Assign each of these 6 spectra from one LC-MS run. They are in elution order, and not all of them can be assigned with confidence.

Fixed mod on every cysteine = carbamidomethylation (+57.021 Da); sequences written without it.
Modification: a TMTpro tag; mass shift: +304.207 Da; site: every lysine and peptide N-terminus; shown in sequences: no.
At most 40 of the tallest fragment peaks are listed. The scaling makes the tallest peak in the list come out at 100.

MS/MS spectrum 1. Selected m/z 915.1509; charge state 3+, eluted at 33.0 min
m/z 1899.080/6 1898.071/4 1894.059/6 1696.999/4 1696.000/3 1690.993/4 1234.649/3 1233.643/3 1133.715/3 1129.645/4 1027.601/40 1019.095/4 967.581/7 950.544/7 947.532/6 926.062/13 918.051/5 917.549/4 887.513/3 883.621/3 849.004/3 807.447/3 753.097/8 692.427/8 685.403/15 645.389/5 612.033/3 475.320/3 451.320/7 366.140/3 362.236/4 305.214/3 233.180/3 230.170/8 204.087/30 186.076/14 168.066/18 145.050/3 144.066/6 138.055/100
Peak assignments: HexNAc fragment = 138.055; HexNAc fragment = 144.066; HexNAc-2H2O = 168.066; HexNAc-H2O = 186.076; HexNAc = 204.087; whole tag = 305.214; b(1) = 362.236; HexHexNAc = 366.140; y(1) = 451.320; b(2) = 475.320; Y1+++ = 685.403; Y2+++ = 753.097; y(2) = 883.621; Y0++ = 926.062; Y1++ = 1027.601; y(4) = 1133.715
Best match: GIN[Glycan:HexNAc2Hex3]ESYKK
Reliability: highly likely, 90%
Mods: an N-glycan of composition HexNAc2Hex3 on N3
Formula: C99[13C]21H198N16[15N]6O48
Precursor neutral mass: 2742.431 Da

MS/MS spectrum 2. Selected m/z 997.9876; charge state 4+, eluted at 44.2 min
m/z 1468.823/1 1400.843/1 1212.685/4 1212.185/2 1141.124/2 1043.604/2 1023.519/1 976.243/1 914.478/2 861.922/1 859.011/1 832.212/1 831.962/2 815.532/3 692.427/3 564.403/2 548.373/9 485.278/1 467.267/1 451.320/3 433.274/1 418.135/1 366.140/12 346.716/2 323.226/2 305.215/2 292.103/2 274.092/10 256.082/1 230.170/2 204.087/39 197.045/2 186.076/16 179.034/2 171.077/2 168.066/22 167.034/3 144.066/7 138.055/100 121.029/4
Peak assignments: none
Best match: unknown
Precursor neutral mass: 3987.921 Da

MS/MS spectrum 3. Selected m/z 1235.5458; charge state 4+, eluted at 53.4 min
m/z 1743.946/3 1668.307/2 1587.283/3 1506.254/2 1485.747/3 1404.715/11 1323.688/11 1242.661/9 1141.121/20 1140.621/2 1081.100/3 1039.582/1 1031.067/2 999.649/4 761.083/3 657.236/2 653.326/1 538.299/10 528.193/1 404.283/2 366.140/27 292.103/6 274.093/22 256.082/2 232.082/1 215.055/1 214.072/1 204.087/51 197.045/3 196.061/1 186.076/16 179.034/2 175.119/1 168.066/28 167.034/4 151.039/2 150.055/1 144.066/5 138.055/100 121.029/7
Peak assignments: none
Best match: no reliable match
Precursor neutral mass: 4938.154 Da

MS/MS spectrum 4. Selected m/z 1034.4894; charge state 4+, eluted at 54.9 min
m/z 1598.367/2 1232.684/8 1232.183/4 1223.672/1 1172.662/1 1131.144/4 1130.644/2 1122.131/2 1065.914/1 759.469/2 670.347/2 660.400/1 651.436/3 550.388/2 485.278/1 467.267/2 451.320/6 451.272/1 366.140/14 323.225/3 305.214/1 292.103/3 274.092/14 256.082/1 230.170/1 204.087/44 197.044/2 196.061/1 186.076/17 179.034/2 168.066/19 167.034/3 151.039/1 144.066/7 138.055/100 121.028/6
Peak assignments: HexNAc fragment = 138.055; HexNAc fragment = 144.066; HexNAc-2H2O = 168.066; HexNAc-H2O = 186.076; HexNAc = 204.087; NeuAc-H2O = 274.092; NeuAc = 292.103; whole tag = 305.214; HexHexNAc = 366.140; y(1) = 451.320; y(2) = 550.388; y(3) = 651.436; b(3) = 660.400; b(4) = 759.469; Y0++ = 1130.644; Y0++ 13C = 1131.144; Y1++ = 1232.183; Y1++ 13C = 1232.684
Best match: NLQVYN[Glycan:HexNAc3Hex6NeuAc1]ATSNSLTVK selected as M+2
Reliability: highly likely, 90%
Mods: an N-glycan of composition HexNAc3Hex6NeuAc1 on N6
Formula: C158[13C]14H284N26[15N]4O84
Precursor neutral mass: 4133.928 Da (M+2 peak)

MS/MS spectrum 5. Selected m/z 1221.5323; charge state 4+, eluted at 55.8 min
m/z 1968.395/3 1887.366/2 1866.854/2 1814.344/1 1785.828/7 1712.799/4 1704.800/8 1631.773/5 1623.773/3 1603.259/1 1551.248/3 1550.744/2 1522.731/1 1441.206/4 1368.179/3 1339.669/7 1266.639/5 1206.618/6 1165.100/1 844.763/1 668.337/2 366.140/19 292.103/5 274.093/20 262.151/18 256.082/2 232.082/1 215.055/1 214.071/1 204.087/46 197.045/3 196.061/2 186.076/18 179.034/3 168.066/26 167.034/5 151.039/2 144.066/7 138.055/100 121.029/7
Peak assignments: none
Best match: no peptide assigned
Precursor neutral mass: 4882.100 Da

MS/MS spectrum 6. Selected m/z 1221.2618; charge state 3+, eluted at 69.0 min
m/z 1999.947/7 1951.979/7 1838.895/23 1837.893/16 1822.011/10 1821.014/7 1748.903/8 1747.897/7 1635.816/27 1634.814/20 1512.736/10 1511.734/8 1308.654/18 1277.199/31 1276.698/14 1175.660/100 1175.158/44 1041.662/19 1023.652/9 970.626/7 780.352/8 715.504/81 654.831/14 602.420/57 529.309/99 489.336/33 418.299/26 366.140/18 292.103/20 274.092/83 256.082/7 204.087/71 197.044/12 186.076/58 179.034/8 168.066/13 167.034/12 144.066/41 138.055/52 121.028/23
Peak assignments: none
Best match: not identified
Precursor neutral mass: 3660.764 Da

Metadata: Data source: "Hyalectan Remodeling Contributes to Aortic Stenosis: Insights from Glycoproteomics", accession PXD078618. The sample originates from Homo sapiens. Guanidine HCl extracts of valve leaflets; reduction, alkylation, trypsin/LysC digestion, C18 cleanup, TMTpro 16plex labelling, HILIC-Z glycopeptide enrichment into 16 fractions; nanoLC C18 on Orbitrap Ascend with HCD-alt-EThcD. Sample details: material: aortic valve leaflet; extract: guanidine HCl extract, glycopeptide enriched (HILIC-Z); multiplexed groups: control valve, noncalcified and calcified regions of diseased valve, pooled reference. Protein digestion was performed with trypsin. The instrument in this experiment was Orbitrap Ascend; ions were fragmented by HCD.